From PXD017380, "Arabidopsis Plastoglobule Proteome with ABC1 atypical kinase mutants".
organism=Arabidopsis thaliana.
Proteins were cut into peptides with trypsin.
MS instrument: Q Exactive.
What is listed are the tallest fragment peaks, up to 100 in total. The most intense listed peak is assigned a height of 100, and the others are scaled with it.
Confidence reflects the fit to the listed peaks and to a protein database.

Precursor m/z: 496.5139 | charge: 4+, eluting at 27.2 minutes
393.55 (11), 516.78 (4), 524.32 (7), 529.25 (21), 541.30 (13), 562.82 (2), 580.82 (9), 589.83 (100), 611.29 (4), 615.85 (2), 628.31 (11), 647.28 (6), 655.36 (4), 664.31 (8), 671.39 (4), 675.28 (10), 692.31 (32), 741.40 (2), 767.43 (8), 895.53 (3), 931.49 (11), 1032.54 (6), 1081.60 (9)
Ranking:
  IM[+15.9949]GPNYIPGEKKDLYTK (0.90)
Elemental formula: C90H143N21O27S
Precursor mass error: +4.1 ppm
Intensity explained: 78%
Backbone bonds with an ion: 7 of 16
Protein: Elongation factor 2 (LOS1, Q9ASR1)
Organism: Arabidopsis thaliana
Observed mass: 1982.026 Da
Residues whose order the peaks leave open: I1-N5, G9-E10, K12-D13, L14-K17
Fragment ions:
  393.55 y10+++
  524.32 y4
  529.25 b5
  541.30 y9++
  580.82 y10-H2O++
  589.83 y10++
  675.28 b6-NH3
  692.31 b6
  741.40 b7-CH4SO
  767.43 y6
  895.53 y7
  1081.60 y9